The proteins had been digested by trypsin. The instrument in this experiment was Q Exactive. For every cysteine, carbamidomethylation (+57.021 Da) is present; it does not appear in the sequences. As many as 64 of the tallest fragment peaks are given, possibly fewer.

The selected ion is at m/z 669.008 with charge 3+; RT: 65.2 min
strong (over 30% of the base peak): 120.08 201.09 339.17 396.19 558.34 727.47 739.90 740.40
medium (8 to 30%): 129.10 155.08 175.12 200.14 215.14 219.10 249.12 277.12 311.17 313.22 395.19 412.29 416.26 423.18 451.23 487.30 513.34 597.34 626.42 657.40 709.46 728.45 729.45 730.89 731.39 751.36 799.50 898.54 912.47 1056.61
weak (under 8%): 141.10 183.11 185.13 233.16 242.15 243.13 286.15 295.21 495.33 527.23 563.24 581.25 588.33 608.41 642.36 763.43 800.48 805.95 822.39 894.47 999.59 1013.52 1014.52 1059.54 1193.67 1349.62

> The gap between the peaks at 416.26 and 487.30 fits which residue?
Observed 71.04, residue mass 71.04, matched to alanine (A).

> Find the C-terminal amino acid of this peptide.
Arginine, i.e. R.

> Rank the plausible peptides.
[-17.0265]-QNLGMPGMHGTVAAVAALQR
Est. probability: 99%

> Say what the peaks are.
internal PG	155.08
y1	175.12
internal AL	185.13
internal LQ	242.15
y2-NH3	286.15
a3	311.17
b3	339.17
b4	396.19
y3	416.26
internal PGMH	423.18
y4	487.30
b5	527.23
y5	558.34
internal PGMHGT	581.25
y12-H2O++	588.33
y12++	597.34
y6	657.40
y15-H2O++	730.89
y15-H2O++ isotope	731.39
y15++	739.90
y15++ isotope	740.40
b16-NH3++	751.36
y9	898.54
y10	999.59
y11	1056.61
y12	1193.67

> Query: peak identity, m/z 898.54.
The annotation at m/z 898.54 is y9, which stands for the last 9 residues (VAAVAALQR), charge 1+.

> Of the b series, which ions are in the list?
b3, b4 and b5.

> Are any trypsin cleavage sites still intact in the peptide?
Count: 0.

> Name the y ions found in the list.
y1, y3, y4, y5, y6, y9, y10, y11, y12 and y15.